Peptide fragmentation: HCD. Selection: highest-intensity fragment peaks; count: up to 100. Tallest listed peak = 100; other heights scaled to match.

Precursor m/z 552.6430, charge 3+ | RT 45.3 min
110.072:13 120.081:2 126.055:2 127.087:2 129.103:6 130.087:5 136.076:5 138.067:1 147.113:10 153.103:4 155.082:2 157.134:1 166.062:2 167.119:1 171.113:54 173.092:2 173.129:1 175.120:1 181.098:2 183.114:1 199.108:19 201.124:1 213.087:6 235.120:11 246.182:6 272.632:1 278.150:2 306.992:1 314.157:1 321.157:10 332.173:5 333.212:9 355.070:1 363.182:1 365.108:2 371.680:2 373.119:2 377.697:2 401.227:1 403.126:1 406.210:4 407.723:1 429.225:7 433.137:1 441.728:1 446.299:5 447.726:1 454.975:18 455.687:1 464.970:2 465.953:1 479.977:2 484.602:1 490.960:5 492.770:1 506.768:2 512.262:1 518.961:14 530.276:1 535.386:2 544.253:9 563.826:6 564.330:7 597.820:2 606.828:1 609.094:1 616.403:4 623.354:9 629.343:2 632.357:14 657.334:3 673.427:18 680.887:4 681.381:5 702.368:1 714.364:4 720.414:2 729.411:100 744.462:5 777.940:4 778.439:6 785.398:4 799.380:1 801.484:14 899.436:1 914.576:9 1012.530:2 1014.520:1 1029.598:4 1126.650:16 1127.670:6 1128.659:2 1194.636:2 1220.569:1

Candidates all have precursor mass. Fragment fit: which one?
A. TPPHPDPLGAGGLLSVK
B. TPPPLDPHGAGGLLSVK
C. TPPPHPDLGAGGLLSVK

Option C.

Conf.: 99%
What each peak is: 110.072 is imm(H), 129.103 is y_1-H2O, 130.087 is y_1-NH3, 147.113 is y_1, 171.113 is a_2, 173.129 is int. LS-CO, 181.098 is b_2-H2O, 183.114 is int. LS-H2O, 199.108 is b_2, 201.124 is int. LS, 213.087 is int. PD, 235.120 is int. PH, 246.182 is y_2, 278.150 is b_3-H2O, 332.173 is int. PPH, 333.212 is y_3, 371.680 is b_7^2, 429.225 is int. PPPH, 446.299 is y_4, 447.726 is b_9-H2O^2, 512.262 is b_5-H2O, 518.961 is y_16^3, 530.276 is b_5, 544.253 is int. PPHPD, 563.826 is y_12^2, 564.330 is y_12^2 isotope, 616.403 is y_6, 623.354 is y_13-H2O^2, 632.357 is y_13^2, 657.334 is int. PPHPDL, 673.427 is y_7, 680.887 is y_14^2, 720.414 is y_15-H2O^2, 729.411 is y_15^2, 744.462 is y_8, 777.940 is y_16^2, 778.439 is y_16^2 isotope, 801.484 is y_9, 914.576 is y_10, 1029.598 is y_11, 1126.650 is y_12